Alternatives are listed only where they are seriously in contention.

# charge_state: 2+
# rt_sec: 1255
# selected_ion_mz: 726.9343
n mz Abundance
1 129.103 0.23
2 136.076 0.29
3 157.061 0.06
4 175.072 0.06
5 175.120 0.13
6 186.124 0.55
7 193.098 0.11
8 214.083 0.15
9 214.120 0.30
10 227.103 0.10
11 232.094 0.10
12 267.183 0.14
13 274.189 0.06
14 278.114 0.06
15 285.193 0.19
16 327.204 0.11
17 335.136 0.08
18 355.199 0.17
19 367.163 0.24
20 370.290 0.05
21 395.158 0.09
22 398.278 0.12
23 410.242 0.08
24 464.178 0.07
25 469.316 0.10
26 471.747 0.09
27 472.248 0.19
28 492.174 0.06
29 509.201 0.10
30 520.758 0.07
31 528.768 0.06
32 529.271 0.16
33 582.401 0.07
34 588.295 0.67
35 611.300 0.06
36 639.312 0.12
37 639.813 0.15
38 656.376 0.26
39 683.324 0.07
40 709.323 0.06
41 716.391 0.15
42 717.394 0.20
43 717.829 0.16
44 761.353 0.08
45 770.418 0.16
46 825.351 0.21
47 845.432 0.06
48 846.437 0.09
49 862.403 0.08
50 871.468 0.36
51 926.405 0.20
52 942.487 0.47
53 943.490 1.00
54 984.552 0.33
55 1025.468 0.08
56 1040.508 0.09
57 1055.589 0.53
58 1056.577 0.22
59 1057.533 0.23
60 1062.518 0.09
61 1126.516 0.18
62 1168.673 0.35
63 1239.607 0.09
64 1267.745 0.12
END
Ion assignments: y1+ +R 175.120, y2+ +V 274.189, y6+ 656.376, y7+ +N 770.418, y8+ +T 871.468, y9+ +L 984.552, y10+ +A 1055.589, y11+ +I 1168.673, y12+ +V 1267.745, b2+ +GK 186.124, b3+ +V 285.193, b4+ +I 398.278, b5+ +A 469.316, b6+ +L 582.401, b3-H2O+ 267.183
Possible sequences:
1. GKVIALTNPGVEVR, probability 0.99
Calculated monoisotopic mass: 1451.8460 Da | Error: +5.5 ppm | Share of listed intensity explained: 31% | Protein match: Glutamine--fructose-6-phosphate aminotransferase [isomerizing] (glmS, Q726F2) | Location: 543-556 | Species: Nitratidesulfovibrio vulgaris | Order not shown by the fragments: G1-K2, P9-E12

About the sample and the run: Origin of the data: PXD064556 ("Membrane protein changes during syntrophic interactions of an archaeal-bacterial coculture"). The study's record names Nitratidesulfovibrio vulgaris str. Hildenborough and Methanococcus maripaludis S2. Recorded for this sample: material: whole cells; medium: CCMA medium, anaerobic, 37 °C; time: stationary phase. The peptides result from digestion with trypsin. Acquired on Orbitrap Exploris 480 with HCD.